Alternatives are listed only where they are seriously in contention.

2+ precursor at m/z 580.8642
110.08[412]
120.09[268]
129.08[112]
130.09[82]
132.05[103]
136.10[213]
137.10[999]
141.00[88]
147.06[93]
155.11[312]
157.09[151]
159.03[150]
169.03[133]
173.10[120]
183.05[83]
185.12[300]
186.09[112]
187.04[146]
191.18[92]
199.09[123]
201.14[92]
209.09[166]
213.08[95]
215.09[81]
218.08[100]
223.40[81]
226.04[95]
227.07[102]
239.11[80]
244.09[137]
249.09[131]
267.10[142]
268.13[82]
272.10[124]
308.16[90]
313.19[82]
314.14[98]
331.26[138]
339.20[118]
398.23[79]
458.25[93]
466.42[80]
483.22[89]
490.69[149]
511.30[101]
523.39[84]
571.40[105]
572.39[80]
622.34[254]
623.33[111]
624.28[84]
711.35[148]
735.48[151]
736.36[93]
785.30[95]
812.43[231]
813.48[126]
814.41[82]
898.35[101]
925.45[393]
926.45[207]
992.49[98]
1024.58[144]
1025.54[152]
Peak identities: y1+ at 155.11, y3+ at 339.20, y5+ at 511.30, y7+ at 711.35, y8+ at 812.43, y9+ at 925.45, y10+ at 1024.58, y1-H2O+ at 137.10, b2-H2O+ at 218.08, b3-H2O+ at 331.26, y8+ isotope at 813.48, y9+ isotope at 926.45
Best match: K(+8)VLTSLGDAIK(+8) - high
Mods: a heavy SILAC label on K1 and a heavy SILAC label on K11; Elemental formula: C39[13C]12H93N9[15N]4O16; Mass error: -0.8 ppm; Intensity explained: 32%; Backbone bonds with an ion: 7 of 10; Protein's organism: Homo sapiens; Order not shown by the fragments: S5-L6, G7-D8, A9-I10

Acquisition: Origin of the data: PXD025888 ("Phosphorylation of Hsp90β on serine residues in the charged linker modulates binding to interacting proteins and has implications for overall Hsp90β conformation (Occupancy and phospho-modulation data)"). Species of origin: Homo sapiens. The data come from Orbitrap Fusion. Low-resolution MS/MS; allow 0.5 m/z on fragment masses.